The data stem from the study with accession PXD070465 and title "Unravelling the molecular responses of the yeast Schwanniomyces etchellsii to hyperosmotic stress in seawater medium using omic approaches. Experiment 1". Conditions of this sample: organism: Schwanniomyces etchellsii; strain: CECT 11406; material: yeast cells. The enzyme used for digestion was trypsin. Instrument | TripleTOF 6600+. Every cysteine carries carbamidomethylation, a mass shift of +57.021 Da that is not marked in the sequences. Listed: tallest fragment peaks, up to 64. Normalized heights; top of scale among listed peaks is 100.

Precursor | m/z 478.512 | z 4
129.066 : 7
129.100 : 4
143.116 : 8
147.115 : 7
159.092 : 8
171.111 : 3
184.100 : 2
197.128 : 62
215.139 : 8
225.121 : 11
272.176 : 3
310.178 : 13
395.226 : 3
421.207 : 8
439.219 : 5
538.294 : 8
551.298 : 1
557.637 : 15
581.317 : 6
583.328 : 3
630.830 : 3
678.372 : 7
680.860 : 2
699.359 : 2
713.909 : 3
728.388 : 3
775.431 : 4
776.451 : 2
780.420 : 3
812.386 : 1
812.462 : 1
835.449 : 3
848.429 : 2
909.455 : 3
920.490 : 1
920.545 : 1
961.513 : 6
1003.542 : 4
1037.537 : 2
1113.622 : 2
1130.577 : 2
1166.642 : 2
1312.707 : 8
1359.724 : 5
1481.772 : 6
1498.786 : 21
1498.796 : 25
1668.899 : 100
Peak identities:
147.12	y1
310.18	y2
439.22	y3
538.29	y4
780.42	y6
909.46	y7
1037.54	y8
583.33	y9++
1312.71	y10
1498.80	y11
1668.90	y13
630.83	b10++
421.21	y3-H2O
1481.77	y11-NH3
225.12	b2-H2O
395.23	b4-H2O
581.32	b5-H2O
728.39	b6-H2O
1113.62	b9-H2O
678.37	b11-H2O++
215.14	a2
159.09	immonium W
Candidate peptides: {"EIGLWFKKEELVEYK": 0.99}
Chemical formula: C92H139N19O25; Intensity explained: 59%; Bond coverage: 12 of 14; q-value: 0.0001; Precursor neutral mass: 1910.019 Da